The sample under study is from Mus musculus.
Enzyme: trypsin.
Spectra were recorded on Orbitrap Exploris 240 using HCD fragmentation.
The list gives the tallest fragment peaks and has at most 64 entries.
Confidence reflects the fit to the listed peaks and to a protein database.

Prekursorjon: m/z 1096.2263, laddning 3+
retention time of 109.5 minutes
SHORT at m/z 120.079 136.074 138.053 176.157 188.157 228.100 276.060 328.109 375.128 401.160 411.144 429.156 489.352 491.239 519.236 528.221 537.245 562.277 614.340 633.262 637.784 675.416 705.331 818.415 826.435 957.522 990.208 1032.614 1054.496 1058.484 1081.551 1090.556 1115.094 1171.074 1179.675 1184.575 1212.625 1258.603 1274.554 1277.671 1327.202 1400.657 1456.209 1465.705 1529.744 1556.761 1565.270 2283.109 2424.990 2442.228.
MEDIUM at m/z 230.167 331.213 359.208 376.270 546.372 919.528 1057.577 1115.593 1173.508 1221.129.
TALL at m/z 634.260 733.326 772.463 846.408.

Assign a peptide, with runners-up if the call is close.
[+229.1629]-EC[+57.0215]DVLPDDTVSTLYNRFLFPEGIK[+229.1629]
Estimated probability: 99%

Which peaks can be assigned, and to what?
634.260: b3
846.408: b5
733.326: b4
772.463: y5
230.167: intact tag
376.270: y1
546.372: y3
1221.129: y19^2
1057.577: y16^2
1173.508: b8
359.208: b1
919.528: y6
1115.593: y17^2+i
331.213: a1
818.415: a5
1058.484: b7
705.331: a4
276.060: internal C[+57.0215]D
328.109: internal PDD
489.352: y2
136.074: Y immonium
375.128: internal C[+57.0215]DV
1277.671: y20^2
1327.202: y21^2
1115.094: y17^2
1179.675: y8
1054.496: b16^2
1184.575: b18^2
429.156: internal PDDT
1090.556: precursor-NH3^3
1274.554: b9
491.239: a2
1212.625: y19-NH3^2
1032.614: y7
675.416: y4
528.221: internal PDDTV
519.236: b2
1456.209: b23^2
957.522: y14^2
120.079: F immonium

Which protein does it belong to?
Cytosolic 10-formyltetrahydrofolate dehydrogenase (Aldh1l1, Q8R0Y6), residues 151 to 174.

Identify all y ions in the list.
y1, y2, y3, y4, y5, y6, y7, y8, y14, y16, y17, y19, y20 and y21.